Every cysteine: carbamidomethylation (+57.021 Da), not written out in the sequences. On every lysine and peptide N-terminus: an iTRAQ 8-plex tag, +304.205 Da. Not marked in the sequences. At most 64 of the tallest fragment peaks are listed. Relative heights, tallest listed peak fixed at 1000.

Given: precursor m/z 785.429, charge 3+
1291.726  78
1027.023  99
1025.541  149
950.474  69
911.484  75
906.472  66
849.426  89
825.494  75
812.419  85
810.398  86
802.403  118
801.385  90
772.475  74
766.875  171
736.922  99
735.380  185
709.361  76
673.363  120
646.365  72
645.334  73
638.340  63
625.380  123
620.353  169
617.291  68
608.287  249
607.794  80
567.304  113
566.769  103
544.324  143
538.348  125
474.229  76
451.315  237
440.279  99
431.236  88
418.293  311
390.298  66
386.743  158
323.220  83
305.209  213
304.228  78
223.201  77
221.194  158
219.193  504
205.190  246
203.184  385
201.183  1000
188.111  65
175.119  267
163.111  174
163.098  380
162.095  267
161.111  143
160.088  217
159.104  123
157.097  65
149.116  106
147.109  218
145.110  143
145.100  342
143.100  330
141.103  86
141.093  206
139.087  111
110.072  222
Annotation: y1 +R 175.119; y3 +QQ 431.236; y4 +I 544.324; y5 +E 673.363; y6 +E 802.403; y8 +GK 1291.726; y8^2+ 646.365; b1 +L 418.293; b3 +SD 620.353; b4 +D 735.380; b5 +N 849.426; b6 +T 950.474; a1 390.298
Rank 1: LSDDNTIGKEEIQQR (high, 99%)
Mods: only the fixed ones
Molecular formula: C85[13C]14H168N28[15N]2O35
Theoretical neutral mass: 2353.2699 Da
Explained intensity: 17%
Protein match: Spectrin alpha chain, non-erythrocytic 1 (SPTAN1, Q13813)
Observed mass: 2353.265 Da

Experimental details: Origin (species): Homo sapiens. The digestion used trypsin. Acquisition instrument: Q Exactive.